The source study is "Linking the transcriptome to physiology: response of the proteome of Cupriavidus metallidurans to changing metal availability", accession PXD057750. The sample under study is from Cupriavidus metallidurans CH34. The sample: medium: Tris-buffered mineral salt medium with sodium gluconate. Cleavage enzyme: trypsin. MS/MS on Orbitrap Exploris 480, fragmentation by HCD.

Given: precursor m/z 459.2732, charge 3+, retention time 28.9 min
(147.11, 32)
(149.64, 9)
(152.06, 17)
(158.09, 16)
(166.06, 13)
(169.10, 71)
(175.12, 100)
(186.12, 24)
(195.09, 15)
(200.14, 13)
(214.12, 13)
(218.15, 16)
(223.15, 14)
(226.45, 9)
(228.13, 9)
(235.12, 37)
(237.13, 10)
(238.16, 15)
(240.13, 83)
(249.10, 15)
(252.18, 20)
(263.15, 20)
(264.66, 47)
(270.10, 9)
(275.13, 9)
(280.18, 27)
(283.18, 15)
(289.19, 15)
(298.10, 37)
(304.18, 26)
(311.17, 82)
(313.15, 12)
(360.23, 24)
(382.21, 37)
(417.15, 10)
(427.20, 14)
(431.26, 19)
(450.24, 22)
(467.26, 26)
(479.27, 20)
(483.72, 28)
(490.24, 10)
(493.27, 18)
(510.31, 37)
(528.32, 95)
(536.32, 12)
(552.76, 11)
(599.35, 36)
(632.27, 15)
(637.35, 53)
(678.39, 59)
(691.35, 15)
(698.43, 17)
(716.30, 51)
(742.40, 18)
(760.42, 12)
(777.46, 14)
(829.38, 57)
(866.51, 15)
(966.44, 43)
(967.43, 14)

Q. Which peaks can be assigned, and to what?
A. 528.32 [y6] | 240.13 [int(PAA)] | 311.17 [int(PAAA)] | 678.39 [b8] | 264.66 [y6²⁺] | 510.31 [b6] | 382.21 [int(PAAAA)] | 599.35 [y7] | 147.11 [y1] | 304.18 [b7²⁺] | 360.23 [y4] | 479.27 [int(PAAAPA)] | 431.26 [y5] | 493.27 [b6-NH3] | 698.43 [y8] | 218.15 [y2] | 866.51 [y10] | 289.19 [y3] | 777.46 [b9] | 214.12 [int(AAA)] | 200.14 [b2]

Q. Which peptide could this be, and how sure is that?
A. AKPAAAPAVAPAAAAK (near certain)

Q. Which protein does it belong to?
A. Histone H1-like protein HC2 (Rmet_3071, Q1LIT3), residues 169 to 184.

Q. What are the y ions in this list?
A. y1, y2, y3, y4, y5, y6, y7, y8 and y10.

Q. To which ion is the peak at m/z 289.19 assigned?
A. The m/z 289.19 peak is y3, meaning the last 3 residues (AAK), charge 1+.

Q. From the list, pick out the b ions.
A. b2, b6, b7, b8 and b9.